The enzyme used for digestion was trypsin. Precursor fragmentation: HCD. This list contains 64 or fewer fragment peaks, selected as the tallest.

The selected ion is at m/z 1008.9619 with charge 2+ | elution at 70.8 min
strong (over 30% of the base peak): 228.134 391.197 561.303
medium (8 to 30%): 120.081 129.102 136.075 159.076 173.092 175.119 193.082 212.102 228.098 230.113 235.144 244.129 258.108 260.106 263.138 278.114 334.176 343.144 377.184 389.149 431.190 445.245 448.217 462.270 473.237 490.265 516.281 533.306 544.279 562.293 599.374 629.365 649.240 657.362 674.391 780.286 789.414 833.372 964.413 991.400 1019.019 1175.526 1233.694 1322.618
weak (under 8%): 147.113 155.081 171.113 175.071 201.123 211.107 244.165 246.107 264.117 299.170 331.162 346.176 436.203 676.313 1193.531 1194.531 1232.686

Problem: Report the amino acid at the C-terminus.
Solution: S = serine.

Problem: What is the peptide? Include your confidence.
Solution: LNYVALDFEQEMQTAASS 98%

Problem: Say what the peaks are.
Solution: b2 228.134, b3 391.197, b5 561.303, Imm-Y 136.075, b4 490.265, y2 193.082, b6 674.391, int. QT-H2O 212.102, int. YVA 334.176, Imm-F 120.081, int. NYVA 448.217, b5-NH3 544.279, b6-NH3 657.362, int. AS 159.076, int. TA 173.092, b7 789.414, int. NYV 377.184, b11 1322.618, a4 462.270, int. TAA 244.129, int. NY 278.114, int. QT 230.113, int. EQ 258.108, b4-NH3 473.237, a5 533.306, int. MQ 260.106, int. QEM 389.149, int. YV 263.138, int. YV-CO 235.144, int. TA-H2O 155.081, b2-NH3 211.107, y5 436.203, y2-H2O 175.071, int. VA 171.113, y3-H2O 246.107, int. TAAS 331.162, y3 264.117

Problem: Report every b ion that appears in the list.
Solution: b2, b3, b4, b5, b6, b7 and b11.

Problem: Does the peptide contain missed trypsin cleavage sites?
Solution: There are none.

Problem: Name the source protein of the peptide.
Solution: Actin (ACT, Q6UUX0), residues 217 to 234; it is shared, with other genes numbering 1.